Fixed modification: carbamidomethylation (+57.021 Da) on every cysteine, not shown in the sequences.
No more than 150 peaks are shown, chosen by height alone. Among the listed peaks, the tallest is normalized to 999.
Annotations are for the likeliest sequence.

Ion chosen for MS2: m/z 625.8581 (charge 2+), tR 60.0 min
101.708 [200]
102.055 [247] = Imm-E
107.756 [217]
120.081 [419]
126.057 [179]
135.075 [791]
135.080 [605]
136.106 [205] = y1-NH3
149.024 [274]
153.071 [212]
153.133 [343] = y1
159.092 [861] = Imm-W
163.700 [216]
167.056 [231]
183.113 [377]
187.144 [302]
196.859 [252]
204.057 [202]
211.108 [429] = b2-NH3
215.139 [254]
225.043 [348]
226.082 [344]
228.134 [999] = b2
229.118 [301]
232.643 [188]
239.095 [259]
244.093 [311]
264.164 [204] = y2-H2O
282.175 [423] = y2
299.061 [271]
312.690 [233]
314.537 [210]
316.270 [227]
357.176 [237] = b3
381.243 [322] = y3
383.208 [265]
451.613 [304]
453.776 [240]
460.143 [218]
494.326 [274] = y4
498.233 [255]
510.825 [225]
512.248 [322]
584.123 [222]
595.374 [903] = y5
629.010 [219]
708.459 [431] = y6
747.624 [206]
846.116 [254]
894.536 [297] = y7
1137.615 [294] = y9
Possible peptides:
1. INEWLTLVEK[+6.0201] [99%]
Calculated mass: 1249.7014 Da | Precursor error: +0.2 ppm | Intensity explained: 39% | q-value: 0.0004 | From protein: Cytoplasmic dynein 1 heavy chain 1 (Dync1h1, Q9JHU4) | Position in protein: 1696-1705 | Species: Mus musculus | Measured neutral mass: 1249.702 Da | Order taken from the database: none

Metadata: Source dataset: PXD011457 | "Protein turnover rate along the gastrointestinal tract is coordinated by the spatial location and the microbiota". Material from Mus musculus was analysed. Conditions of this sample: treatment: germ-free. Digestion of the proteins employed trypsin. Fragment ions were generated by HCD.